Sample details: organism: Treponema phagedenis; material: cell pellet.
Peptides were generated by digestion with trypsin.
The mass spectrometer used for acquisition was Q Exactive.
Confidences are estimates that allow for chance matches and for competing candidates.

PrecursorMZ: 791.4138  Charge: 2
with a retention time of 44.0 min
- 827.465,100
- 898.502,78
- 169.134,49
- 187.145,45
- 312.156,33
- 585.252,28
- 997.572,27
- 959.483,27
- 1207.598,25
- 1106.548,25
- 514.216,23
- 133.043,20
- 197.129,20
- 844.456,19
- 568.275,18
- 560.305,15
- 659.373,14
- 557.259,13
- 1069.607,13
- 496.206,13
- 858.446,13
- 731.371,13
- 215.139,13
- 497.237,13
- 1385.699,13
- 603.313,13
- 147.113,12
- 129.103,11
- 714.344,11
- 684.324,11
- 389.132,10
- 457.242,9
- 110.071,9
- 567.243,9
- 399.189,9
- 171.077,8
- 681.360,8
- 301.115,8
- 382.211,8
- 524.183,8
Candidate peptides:
#1 PVDSDAVAPAVNDAIK - 99%
Formula: C68H112N18O25 | Error: +5.3 ppm | Explained intensity: 66% | Peptide ends: one end was not made by the enzyme
Peak annotations:
y1-H2O	129.103
y1	147.113
a2	169.134
b2	197.129
int NDA	301.115
b3	312.156
int PAVN	382.211
int DSDA	389.132
b4	399.189
b5-H2O	496.206
int PAVND	497.237
b5	514.216
a6	557.259
y5	560.305
b6-H2O	567.243
int PAVNDA	568.275
b6	585.252
y6	659.373
b7	684.324
y8	827.465
y9	898.502
y10	997.572
y14	1385.699